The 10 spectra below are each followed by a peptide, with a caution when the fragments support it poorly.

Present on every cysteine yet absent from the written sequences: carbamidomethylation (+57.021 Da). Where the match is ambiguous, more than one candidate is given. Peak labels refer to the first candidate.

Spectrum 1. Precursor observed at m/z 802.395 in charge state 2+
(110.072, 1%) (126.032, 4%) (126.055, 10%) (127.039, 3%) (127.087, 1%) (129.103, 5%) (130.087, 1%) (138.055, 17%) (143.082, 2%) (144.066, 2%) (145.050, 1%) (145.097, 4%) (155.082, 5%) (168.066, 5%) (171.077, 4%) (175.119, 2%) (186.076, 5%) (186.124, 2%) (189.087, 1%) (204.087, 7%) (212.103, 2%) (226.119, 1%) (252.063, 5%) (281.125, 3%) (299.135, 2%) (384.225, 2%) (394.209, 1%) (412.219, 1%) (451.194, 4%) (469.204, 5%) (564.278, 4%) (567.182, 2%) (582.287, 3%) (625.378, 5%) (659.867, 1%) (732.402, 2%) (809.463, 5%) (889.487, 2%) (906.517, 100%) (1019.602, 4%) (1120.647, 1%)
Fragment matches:
y1 +R: 175.119
y6: 625.378
y8 +PS: 809.463
y9 +P: 906.517
y10 +I: 1019.602
y11 +T: 1120.647
b2 +TS: 189.087
y9-NH3: 889.487
b2-H2O: 171.077
b5-H2O: 567.182
int. PG-CO: 127.087
int. PG: 155.082
int. GPA: 226.119
Top candidate: TSS[Phospho]QTIPPSPGPAKR
Confidence: 60%
Other candidates: T[Phospho]SSQTIPPSPGPAKR, 20%; TS[Phospho]SQTIPPSPGPAKR, 15%

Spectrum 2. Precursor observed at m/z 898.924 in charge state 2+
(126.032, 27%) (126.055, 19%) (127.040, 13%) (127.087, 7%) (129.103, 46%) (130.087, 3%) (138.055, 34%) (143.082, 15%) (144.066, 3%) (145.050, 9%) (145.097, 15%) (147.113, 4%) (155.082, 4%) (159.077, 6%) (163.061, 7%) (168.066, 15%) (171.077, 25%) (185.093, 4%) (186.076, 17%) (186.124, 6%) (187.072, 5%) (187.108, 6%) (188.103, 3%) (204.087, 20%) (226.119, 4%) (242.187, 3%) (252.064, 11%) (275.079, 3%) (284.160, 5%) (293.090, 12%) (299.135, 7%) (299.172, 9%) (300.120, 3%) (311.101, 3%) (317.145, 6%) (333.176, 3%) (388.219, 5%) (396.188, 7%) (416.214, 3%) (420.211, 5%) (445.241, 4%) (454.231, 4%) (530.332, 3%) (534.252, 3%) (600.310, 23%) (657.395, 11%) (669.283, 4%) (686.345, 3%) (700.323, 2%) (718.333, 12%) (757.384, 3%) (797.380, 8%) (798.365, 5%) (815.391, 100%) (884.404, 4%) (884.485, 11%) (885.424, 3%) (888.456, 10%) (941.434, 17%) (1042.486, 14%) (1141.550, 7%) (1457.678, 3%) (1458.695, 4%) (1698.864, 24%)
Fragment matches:
y1 +K: 147.113
y3 +GE: 333.176
y4 +S: 420.211
y5 +N: 534.252
y7 +PS: 718.333
y8 +P: 815.391
b2 +KL: 242.187
b7: 657.395
y1-H2O: 129.103
y1-NH3: 130.087
y7-H2O: 700.323
y8-H2O: 797.380
y8-NH3: 798.365
y9-H3PO4: 884.404
y10-H3PO4: 941.434
y11-H3PO4: 1042.486
y12-H3PO4: 1141.550
y16-H3PO4: 1457.678
b10-H3PO4: 884.485
int. PSN: 299.135
int. TGSA: 317.145
int. PPSN: 396.188
Top candidate: KLTGSAVTGS[Phospho]PPSNSGEK
Confidence: 98%
Modified residues: phosphorylation on S10 | Chemical formula: C71H122N21O31P | Cleavages seen: 8 of 17 | Order not fixed by the main ion series: K1-L2, T3-V7, T8-S10, P12-S13, G16-E17

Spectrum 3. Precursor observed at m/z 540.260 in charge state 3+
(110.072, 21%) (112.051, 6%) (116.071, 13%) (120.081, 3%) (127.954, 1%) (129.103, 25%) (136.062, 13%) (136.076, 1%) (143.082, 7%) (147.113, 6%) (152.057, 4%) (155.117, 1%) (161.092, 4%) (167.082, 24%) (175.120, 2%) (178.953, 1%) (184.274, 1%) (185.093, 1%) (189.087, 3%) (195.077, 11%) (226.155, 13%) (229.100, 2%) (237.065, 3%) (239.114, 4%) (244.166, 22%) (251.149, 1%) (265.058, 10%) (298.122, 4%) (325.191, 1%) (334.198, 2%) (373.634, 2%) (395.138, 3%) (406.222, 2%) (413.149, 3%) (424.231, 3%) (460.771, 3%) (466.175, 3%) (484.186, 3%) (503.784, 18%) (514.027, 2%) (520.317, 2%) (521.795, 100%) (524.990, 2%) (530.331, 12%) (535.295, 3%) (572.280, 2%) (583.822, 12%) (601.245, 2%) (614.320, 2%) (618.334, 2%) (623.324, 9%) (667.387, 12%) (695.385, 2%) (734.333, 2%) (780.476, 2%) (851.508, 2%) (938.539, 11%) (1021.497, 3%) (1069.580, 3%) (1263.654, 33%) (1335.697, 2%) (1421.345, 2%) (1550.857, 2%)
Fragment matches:
y1 +K: 147.113
y2 +P: 244.166
y5 +TGK: 530.331
y6 +H: 667.387
y6++: 334.198
y7 +L: 780.476
y8 +A: 851.508
y9 +S: 938.539
y10 +M: 1069.580
y10++: 535.295
y11++ +P: 583.822
b2 +ST: 189.087
y1-H2O: 129.103
y2-H2O: 226.155
y6-H2O++: 325.191
y9-H2O++: 460.771
y12-H3PO4++: 618.334
a2: 161.092
int. HTGK: 424.231
imm H: 110.072
Top candidate: STPS[Phospho]PMSALHTGKPK
Confidence: 98%
Modified residues: phosphorylation on S4 | Chemical formula: C66H112N19O24PS | Cleavages seen: 10 of 14 | Order not fixed by the main ion series: S1-T2, P3-S4, T11-K13

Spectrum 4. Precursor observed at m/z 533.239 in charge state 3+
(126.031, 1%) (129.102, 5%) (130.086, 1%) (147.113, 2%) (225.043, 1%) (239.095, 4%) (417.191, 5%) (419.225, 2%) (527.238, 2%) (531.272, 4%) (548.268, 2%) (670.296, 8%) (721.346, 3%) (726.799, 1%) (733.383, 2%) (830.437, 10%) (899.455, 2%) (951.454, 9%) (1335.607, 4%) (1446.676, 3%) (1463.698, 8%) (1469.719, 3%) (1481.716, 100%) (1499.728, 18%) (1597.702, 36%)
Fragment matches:
y1 +K: 147.113
y4 +TGN: 419.225
y5 +E: 548.268
y7 +GK: 733.383
y8 +P: 830.437
b3 +RME: 417.191
y1-H2O: 129.102
y1-NH3: 130.086
y9-H3PO4: 899.455
b6-H3PO4: 670.296
p-H2O+++: 527.238
p: 1597.702
Top candidate: RMEPSS[Phospho]PGKETGNK
Confidence: 80%
Other candidates: RMEPS[Phospho]SPGKETGNK, 20%

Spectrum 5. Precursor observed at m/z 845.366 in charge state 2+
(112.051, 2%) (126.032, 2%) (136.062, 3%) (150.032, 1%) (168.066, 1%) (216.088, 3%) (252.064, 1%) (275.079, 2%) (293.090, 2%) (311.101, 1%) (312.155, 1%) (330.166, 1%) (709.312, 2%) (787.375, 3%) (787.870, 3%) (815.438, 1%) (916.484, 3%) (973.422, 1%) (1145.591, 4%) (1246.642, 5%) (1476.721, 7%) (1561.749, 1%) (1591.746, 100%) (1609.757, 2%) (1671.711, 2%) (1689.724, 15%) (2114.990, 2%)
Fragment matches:
y6: 709.312
y8 +TY: 973.422
y15-H3PO4: 1476.721
p: 1689.724
Top candidate: DSGSIGEATYPGRGS[Phospho]R
Confidence: 55%

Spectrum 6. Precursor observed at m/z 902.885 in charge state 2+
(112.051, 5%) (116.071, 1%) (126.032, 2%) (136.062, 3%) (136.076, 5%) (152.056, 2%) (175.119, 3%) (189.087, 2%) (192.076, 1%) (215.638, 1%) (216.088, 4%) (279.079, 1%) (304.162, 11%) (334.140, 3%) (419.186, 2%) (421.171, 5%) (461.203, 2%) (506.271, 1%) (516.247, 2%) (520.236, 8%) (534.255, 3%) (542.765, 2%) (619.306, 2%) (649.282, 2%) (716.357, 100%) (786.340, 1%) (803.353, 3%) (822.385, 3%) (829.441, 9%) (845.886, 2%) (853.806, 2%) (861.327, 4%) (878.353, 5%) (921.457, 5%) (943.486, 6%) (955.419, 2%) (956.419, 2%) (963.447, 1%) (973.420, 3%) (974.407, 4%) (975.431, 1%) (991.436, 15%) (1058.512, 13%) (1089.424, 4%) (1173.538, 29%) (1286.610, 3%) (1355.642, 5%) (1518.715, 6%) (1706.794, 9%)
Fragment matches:
y1 +R: 175.119
y2 +E: 304.162
y3 +D: 419.186
y4 +T: 520.236
y5 +V: 619.306
y6 +P: 716.357
y7 +I: 829.441
y8 +N: 943.486
y9 +D: 1058.512
y10 +D: 1173.538
b2 +ST: 189.087
y12-H3PO4: 1355.642
y13-H3PO4: 1518.715
b3-H2O: 334.140
b4-H3PO4: 421.171
b5-H3PO4: 534.255
b6-H3PO4: 649.282
b8-H3PO4: 878.353
b9-H3PO4: 991.436
imm Y: 136.076
Top candidate: STYS[Phospho]LDDNIPVTDER
Confidence: 99%
Modified residues: phosphorylation on S4 | Chemical formula: C72H114N19O33P | Cleavages seen: 11 of 14 | Order not fixed by the main ion series: S1-T2, Y3-L5

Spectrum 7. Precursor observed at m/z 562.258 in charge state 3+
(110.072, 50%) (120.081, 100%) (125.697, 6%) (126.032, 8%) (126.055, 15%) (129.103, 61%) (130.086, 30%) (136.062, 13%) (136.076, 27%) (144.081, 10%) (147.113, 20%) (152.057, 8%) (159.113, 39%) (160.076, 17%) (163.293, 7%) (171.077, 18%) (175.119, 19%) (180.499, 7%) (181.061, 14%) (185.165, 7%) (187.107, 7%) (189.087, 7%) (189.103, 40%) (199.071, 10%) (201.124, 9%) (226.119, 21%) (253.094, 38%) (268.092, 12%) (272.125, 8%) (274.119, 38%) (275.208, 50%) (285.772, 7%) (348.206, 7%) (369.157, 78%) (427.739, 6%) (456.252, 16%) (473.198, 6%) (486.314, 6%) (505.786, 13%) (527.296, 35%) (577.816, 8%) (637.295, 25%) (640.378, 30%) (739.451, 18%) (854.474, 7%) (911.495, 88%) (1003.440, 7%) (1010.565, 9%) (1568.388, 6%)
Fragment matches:
y1 +K: 147.113
y2 +K: 275.208
y4 +HD: 527.296
y5 +L: 640.378
y6 +V: 739.451
y7 +D: 854.474
y7++: 427.739
y8 +G: 911.495
y8++: 456.252
y9 +V: 1010.565
y9++: 505.786
y11++ +GS: 577.816
y1-H2O: 129.103
y1-NH3: 130.086
y3-NH3++: 187.107
b2-H3PO4: 199.071
int. HD: 253.094
int. VGD: 272.125
imm H: 110.072
imm F: 120.081
Top candidate: ES[Phospho]SFGSVGDVLHDKK
Confidence: 50%
Other candidates: ESS[Phospho]FGSVGDVLHDKK, 50%

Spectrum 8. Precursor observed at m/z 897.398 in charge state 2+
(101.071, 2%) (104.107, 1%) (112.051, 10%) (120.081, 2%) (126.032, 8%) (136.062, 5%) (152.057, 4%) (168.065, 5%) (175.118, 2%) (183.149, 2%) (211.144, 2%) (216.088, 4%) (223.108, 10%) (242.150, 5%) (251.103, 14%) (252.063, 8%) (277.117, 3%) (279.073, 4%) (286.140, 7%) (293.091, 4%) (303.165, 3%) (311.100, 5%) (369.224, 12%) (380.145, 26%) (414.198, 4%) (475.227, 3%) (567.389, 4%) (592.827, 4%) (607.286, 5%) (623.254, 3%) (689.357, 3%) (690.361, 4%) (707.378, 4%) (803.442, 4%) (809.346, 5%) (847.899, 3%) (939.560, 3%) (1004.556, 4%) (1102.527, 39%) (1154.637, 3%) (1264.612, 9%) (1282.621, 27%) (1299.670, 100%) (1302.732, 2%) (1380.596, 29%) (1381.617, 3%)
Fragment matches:
y1 +R: 175.118
y3 +PP: 369.224
y5 +SS[Phospho]: 623.254
y7 +SV: 809.346
y10 +PPV: 1102.527
y12 +PT[Phospho]: 1380.596
b3 +GDL: 286.140
b4 +Q: 414.198
y10-H3PO4: 1004.556
y12-H3PO4: 1282.621
imm Q: 101.071
Top candidate: GDLQPT[Phospho]PPVSVSS[Phospho]PPR
Confidence: 70%
Other candidates: GDLQPT[Phospho]PPVSVS[Phospho]SPPR, 20%

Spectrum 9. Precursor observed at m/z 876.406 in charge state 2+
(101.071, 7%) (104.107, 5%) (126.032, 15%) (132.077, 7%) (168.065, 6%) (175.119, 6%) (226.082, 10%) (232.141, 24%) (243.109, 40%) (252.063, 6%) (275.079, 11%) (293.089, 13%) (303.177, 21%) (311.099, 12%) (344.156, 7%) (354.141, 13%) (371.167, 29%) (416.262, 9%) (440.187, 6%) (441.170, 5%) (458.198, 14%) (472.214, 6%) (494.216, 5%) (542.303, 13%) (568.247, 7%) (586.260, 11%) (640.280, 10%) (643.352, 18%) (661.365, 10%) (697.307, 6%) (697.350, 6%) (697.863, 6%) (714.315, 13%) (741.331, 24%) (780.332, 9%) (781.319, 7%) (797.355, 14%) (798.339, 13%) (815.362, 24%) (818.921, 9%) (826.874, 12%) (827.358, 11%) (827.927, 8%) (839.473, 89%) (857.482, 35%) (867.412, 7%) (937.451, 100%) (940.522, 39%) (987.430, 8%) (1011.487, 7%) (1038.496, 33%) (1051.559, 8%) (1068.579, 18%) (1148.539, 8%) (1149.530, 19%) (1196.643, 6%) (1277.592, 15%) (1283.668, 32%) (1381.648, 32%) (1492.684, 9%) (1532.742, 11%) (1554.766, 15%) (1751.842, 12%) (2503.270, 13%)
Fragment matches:
y1 +R: 175.119
y2 +G: 232.141
y3 +A: 303.177
y4 +I: 416.262
y6 +GS[Phospho]: 640.280
y7 +T: 741.331
y9 +PV: 937.451
y10 +T: 1038.496
y13 +SQQ: 1381.648
b2 +NQ: 243.109
b3 +Q: 371.167
b4 +S: 458.198
b5 +Q: 586.260
b6 +Q: 714.315
b7 +T: 815.362
b9 +PV: 1011.487
y6-H3PO4: 542.303
y7-H3PO4: 643.352
y9-H3PO4: 839.473
y10-H3PO4: 940.522
y11-H3PO4: 1068.579
y11-H2O: 1148.539
y11-NH3: 1149.530
y12-H3PO4: 1196.643
y12-NH3: 1277.592
y13-H3PO4: 1283.668
y14-NH3: 1492.684
b2-NH3: 226.082
b3-NH3: 354.141
b4-H2O: 440.187
b4-NH3: 441.170
b5-H2O: 568.247
b7-H2O: 797.355
b7-NH3: 798.339
int. QQS: 344.156
int. QQSQ: 472.214
imm Q: 101.071
Top candidate: NQQSQQTPVTGS[Phospho]IAGR
Confidence: 99%
Modified residues: phosphorylation on S12 | Chemical formula: C67H115N24O29P | Cleavages seen: 12 of 15 | Order not fixed by the main ion series: N1-Q2, P8-V9, G11-S12

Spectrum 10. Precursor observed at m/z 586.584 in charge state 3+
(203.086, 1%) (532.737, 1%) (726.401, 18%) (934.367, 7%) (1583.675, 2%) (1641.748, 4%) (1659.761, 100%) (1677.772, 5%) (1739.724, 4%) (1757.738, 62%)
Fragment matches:
y7: 726.401
y14: 1583.675
b9-H3PO4: 934.367
p: 1757.738
Top candidate: SSCTESRGS[Phospho]PPRGSGR
Confidence: 40%
Other candidates: SSCTES[Phospho]RGSPPRGSGR, 5%

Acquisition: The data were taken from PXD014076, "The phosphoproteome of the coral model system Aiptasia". The biological source of the sample is Exaiptasia diaphana. Protein cleavage by trypsin. Multiply charged fragments may be listed at their singly charged m/z, since the data were charge-deconvoluted.